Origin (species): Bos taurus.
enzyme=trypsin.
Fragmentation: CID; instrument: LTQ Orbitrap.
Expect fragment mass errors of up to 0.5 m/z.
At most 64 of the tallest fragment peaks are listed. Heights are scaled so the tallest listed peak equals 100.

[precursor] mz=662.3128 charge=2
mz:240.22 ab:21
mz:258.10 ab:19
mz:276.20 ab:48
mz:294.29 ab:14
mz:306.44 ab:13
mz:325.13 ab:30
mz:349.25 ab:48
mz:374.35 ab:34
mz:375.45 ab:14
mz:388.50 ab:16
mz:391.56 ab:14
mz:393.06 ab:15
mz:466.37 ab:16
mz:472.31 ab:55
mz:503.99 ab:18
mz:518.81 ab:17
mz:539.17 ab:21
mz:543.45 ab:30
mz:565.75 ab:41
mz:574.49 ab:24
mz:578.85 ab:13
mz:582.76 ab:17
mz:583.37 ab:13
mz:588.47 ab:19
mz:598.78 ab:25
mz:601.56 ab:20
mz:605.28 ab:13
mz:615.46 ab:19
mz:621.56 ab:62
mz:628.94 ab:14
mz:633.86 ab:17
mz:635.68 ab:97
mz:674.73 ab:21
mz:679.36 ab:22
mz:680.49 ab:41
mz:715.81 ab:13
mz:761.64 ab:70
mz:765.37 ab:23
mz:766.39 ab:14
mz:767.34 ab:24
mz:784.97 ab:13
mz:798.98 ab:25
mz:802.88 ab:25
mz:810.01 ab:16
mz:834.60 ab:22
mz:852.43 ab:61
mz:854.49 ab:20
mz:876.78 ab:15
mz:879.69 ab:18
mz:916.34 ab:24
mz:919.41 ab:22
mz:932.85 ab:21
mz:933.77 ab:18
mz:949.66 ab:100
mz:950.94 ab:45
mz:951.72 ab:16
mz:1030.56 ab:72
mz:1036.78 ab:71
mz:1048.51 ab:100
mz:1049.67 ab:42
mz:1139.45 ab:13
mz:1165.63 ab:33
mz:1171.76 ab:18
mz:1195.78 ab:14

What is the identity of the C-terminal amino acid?
Residue: lysine (K).

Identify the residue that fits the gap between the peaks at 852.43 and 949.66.
A difference of 97.23 is observed; it matches proline (P), residue mass 97.05.

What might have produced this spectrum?
GTESPFEGKDEK
Confidence in the match: good, 90%

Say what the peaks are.
y8 949.66, b10 1048.51, b10-H2O 1030.56, y7 852.43, b5 472.31, y2 276.20, b10 iso1 1049.67, y10 1165.63, y9^2+ 518.81, y11^2+ 633.86, y10^2+ 583.37

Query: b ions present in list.
b5 and b10.

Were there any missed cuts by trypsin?
1 missed, following K9.

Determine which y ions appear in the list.
y2, y7, y8, y9, y10 and y11.

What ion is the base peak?
The signal at m/z 949.66 is annotated y8: the last 8 residues (PFEGKDEK), charge 1+.